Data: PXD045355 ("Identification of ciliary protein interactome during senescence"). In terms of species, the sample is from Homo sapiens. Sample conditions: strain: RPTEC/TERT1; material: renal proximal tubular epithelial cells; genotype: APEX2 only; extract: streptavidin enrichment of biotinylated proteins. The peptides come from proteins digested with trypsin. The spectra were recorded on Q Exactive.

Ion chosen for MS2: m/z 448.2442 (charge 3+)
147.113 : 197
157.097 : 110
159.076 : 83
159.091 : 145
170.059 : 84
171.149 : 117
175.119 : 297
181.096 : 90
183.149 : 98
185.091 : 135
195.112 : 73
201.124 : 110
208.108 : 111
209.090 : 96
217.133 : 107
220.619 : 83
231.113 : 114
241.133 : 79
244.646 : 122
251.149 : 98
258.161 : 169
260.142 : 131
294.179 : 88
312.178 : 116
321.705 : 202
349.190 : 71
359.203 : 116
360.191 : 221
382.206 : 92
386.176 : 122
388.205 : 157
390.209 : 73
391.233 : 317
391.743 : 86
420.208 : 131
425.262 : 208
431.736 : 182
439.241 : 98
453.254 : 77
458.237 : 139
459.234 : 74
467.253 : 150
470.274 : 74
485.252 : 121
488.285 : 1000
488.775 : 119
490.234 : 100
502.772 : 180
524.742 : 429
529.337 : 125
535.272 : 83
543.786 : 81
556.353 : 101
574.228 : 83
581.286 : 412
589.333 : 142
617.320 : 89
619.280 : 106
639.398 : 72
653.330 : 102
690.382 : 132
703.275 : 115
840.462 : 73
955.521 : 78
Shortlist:
- MKQPPATTPPFK (prob. 99%)
Modified residues: none
Molecular formula: C62H99N15O16S
Theoretical neutral mass: 1341.7115 Da
Error: -0.5 ppm
Backbone bonds with an ion: 9 of 11
Protein: E3 ubiquitin-protein ligase RNF213 (RNF213, Q63HN8)
Species: Homo sapiens
Observed mass: 1341.711 Da
Residues whose order the peaks leave open: M1-K2, P5-A6
Interpreted peaks:
147.113 : 197 [y1]
157.097 : 110 [n/a]
159.076 : 83 [n/a]
159.091 : 145 [n/a]
170.059 : 84 [n/a]
171.149 : 117 [n/a]
175.119 : 297 [n/a]
181.096 : 90 [n/a]
183.149 : 98 [n/a]
185.091 : 135 [n/a]
195.112 : 73 [n/a]
201.124 : 110 [n/a]
208.108 : 111 [n/a]
209.090 : 96 [n/a]
217.133 : 107 [n/a]
220.619 : 83 [n/a]
231.113 : 114 [n/a]
241.133 : 79 [n/a]
244.646 : 122 [y4(2+)]
251.149 : 98 [n/a]
258.161 : 169 [n/a]
260.142 : 131 [b2]
294.179 : 88 [y2]
312.178 : 116 [n/a]
321.705 : 202 [n/a]
349.190 : 71 [n/a]
359.203 : 116 [n/a]
360.191 : 221 [n/a]
382.206 : 92 [n/a]
386.176 : 122 [n/a]
388.205 : 157 [b3]
390.209 : 73 [n/a]
391.233 : 317 [y3]
391.743 : 86 [n/a]
420.208 : 131 [n/a]
425.262 : 208 [n/a]
431.736 : 182 [n/a]
439.241 : 98 [n/a]
453.254 : 77 [n/a]
458.237 : 139 [n/a]
459.234 : 74 [n/a]
467.253 : 150 [n/a]
470.274 : 74 [y4-18]
485.252 : 121 [b4]
488.285 : 1000 [y4]
488.775 : 119 [n/a]
490.234 : 100 [n/a]
502.772 : 180 [n/a]
524.742 : 429 [n/a]
529.337 : 125 [n/a]
535.272 : 83 [n/a]
543.786 : 81 [n/a]
556.353 : 101 [n/a]
574.228 : 83 [n/a]
581.286 : 412 [n/a]
589.333 : 142 [y5]
617.320 : 89 [n/a]
619.280 : 106 [n/a]
639.398 : 72 [n/a]
653.330 : 102 [n/a]
690.382 : 132 [y6]
703.275 : 115 [n/a]
840.462 : 73 [y8-18]
955.521 : 78 [y9]